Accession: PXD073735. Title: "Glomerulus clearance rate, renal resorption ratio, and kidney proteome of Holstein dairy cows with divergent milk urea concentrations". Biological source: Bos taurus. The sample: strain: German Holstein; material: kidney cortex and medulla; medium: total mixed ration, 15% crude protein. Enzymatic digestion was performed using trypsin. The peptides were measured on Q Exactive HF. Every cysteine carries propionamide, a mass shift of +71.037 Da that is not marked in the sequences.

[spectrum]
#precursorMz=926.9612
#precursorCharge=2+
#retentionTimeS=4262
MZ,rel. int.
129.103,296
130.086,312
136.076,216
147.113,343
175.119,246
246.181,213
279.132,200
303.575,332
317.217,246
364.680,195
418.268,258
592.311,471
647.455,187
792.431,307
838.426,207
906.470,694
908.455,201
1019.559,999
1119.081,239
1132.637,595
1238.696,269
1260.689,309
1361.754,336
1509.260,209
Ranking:
- GTGEM(ox)TQLLNSLCTAVK, 99%
PTMs: oxidation on M5
Chemical formula: C76H133N21O28S2
Bonds covered: 11 of 16
Observed mass: 1851.908 Da
Residues whose order the peaks leave open: G1-M5, S11-L12
Matched peaks: 129.103 -> y1-H2O+, 130.086 -> y1-NH3+, 147.113 -> y1+, 246.181 -> y2+, 317.217 -> y3+, 418.268 -> y4+, 592.311 -> y5+, 792.431 -> y7+, 906.470 -> y8+, 1019.559 -> y9+, 1132.637 -> y10+, 1260.689 -> y11+, 1361.754 -> y12+